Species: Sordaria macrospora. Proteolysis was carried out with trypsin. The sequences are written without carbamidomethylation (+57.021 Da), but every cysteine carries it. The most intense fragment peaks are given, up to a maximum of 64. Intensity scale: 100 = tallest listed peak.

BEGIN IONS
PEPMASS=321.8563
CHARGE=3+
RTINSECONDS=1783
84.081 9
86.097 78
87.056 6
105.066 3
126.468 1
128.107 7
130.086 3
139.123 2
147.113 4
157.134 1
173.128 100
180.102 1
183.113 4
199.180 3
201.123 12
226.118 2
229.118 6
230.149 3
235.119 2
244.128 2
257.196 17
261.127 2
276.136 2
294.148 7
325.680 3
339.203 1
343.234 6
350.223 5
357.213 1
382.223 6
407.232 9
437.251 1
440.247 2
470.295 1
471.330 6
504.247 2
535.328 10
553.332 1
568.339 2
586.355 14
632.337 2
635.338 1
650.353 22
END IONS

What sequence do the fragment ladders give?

Precursor at m/z 321.8563 and 3+, hence neutral mass 962.547 Da.

The y ions, taken from the C-terminus, build up from water plus a proton (19.018):
y1 147.113: +128.095 = K
y2 294.148: +147.035 = M(+15.99)
y3 407.232: +113.084 = L/I
y4 535.328: +128.096 = K
y5 650.353: +115.025 = D
Last y -> MH+ (whole peptide): 313.20 = a gap (residues unknown)

From these steps alone: <gap 313.20>DKLM[Oxidation]K. L stands for leucine or isoleucine, which have the same mass.

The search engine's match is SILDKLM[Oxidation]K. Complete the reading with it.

Gap 313.20 -> SIL (313.200)
The whole peptide comes to 962.547 Da, against 962.547 measured.

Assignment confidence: confident, 99%
Peak labels:
| m/z | ion |
|---|---|
| 173.13 | a2 |
| 86.10 | imm L/I |
| 650.35 | y5 |
| 586.36 | y5-CH4SO |
| 201.12 | b2 |
| 535.33 | y4 |
| 407.23 | y3 |
| 84.08 | imm K-NH3 |
| 294.15 | y2 |
| 382.22 | y6++ |
| 471.33 | y4-CH4SO |
| 229.12 | LD internal |
| 343.23 | y3-CH4SO |
| 350.22 | y6-CH4SO++ |
| 183.11 | b2-H2O |
| 147.11 | y1 |
| 130.09 | y1-NH3 |
| 230.15 | y2-CH4SO |
| 325.68 | y5++ |
| 244.13 | DK internal |
| 504.25 | DKLM[Oxidation] internal |
| 261.13 | LM[Oxidation] internal |
| 632.34 | y5-H2O |
| 276.14 | y2-H2O |
| 357.21 | LDK internal |
| 470.30 | ILDK internal |